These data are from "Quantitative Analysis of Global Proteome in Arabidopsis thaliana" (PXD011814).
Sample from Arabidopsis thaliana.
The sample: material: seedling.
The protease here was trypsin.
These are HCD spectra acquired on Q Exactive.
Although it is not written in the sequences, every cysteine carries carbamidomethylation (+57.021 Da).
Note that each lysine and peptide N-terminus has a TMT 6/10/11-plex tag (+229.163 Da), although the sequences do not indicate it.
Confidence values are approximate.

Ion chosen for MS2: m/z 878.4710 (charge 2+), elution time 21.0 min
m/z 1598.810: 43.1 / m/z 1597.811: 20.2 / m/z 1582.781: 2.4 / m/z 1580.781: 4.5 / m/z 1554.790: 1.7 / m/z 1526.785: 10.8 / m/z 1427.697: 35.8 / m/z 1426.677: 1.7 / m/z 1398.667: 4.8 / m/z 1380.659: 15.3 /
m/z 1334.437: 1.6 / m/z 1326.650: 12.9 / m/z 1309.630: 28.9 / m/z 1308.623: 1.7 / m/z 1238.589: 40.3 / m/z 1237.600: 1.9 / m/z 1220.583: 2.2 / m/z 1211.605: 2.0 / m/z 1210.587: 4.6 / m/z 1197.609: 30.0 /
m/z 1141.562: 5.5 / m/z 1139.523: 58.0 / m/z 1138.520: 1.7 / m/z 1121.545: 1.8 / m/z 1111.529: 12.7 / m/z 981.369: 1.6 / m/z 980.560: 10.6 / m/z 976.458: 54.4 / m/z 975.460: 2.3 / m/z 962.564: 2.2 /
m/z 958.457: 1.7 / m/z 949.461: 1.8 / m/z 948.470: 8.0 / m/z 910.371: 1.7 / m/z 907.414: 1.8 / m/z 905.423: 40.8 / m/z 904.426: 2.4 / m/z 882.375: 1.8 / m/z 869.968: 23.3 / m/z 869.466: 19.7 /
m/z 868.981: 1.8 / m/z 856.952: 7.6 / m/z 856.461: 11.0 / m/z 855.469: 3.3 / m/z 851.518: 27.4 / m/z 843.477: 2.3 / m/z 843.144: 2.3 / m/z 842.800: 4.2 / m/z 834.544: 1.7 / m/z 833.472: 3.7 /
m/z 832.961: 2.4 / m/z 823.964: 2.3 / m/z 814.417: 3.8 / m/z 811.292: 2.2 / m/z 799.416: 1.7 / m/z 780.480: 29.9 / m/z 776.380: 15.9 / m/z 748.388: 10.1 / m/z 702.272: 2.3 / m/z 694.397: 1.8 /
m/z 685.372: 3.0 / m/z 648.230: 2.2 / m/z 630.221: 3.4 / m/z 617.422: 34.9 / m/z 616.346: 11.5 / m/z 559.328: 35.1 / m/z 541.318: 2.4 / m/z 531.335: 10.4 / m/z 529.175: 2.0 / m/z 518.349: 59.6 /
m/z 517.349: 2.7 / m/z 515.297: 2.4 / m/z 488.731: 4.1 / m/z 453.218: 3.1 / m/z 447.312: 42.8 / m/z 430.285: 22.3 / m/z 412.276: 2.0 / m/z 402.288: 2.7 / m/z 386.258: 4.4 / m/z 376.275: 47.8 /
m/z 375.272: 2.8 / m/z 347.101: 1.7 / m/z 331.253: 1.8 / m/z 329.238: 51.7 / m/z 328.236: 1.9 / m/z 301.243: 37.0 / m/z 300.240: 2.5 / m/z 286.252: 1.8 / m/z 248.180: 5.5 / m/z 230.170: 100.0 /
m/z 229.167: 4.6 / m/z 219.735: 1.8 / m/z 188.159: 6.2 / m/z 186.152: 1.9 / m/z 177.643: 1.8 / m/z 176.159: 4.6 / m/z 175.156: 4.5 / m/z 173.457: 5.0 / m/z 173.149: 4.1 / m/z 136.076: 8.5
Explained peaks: 136.076 is Imm-Y, 230.170 is tag ion, 301.243 is a1, 329.238 is b1, 347.101 is int EGC, 376.275 is y1, 402.288 is a2, 412.276 is b2-H2O, 430.285 is b2, 447.312 is y2, 518.349 is y3, 531.335 is a3, 541.318 is b3-H2O, 559.328 is b3, 616.346 is b4, 617.422 is y4, 748.388 is a5, 776.380 is b5, 780.480 is y5, 851.518 is y6, 869.466 is prec-H2O 2+, 869.968 is prec-H2O 2+ 13C, 905.423 is b6, 948.470 is a7, 958.457 is b7-H2O, 976.458 is b7, 980.560 is y7, 1111.529 is a8, 1139.523 is b8, 1197.609 is y9, 1220.583 is b9-H2O, 1238.589 is b9, 1309.630 is b10, 1326.650 is y10, 1380.659 is b11, 1427.697 is y11
ID: VTEGCEAYVAAK (prob. 0.99)
Mods: only the fixed ones
Calculated monoisotopic mass: 1754.9279 Da
Mass error: -0.2 ppm
Explained intensity: 79%
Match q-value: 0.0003
Precursor neutral mass: 1754.927 Da
Order not fixed by the main ion series: none